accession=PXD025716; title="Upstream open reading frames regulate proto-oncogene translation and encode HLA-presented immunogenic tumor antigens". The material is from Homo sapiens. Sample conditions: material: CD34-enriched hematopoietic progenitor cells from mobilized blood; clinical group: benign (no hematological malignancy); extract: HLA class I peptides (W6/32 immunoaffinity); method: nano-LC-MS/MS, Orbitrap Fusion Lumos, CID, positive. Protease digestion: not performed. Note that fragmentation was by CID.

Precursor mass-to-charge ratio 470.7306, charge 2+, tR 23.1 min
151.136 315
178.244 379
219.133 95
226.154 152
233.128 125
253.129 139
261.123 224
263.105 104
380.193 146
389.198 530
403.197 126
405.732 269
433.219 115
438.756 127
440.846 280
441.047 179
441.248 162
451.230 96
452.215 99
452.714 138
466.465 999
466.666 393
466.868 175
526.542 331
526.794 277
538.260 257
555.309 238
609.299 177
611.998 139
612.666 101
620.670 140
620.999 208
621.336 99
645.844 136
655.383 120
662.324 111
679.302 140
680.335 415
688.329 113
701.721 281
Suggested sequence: YPAASPTPH, probability 99%
PTMs: none
Mass error: +1.7 ppm
Cleavages seen: 6 of 8
Source protein: Protein YIF1B (YIF1B, Q5BJH7)
Position in protein: 61-69
Precursor neutral mass: 939.447 Da
Order not fixed by the main ion series: P6-T7, P8-H9
Ions assigned:
233.128,a2
253.129,y2
261.123,b2
380.193,y8-H2O++
389.198,y8++
403.197,b4
433.219,y4-H2O
451.230,y4
538.260,y5
609.299,y6
662.324,y7-H2O
680.335,y7
688.329,b7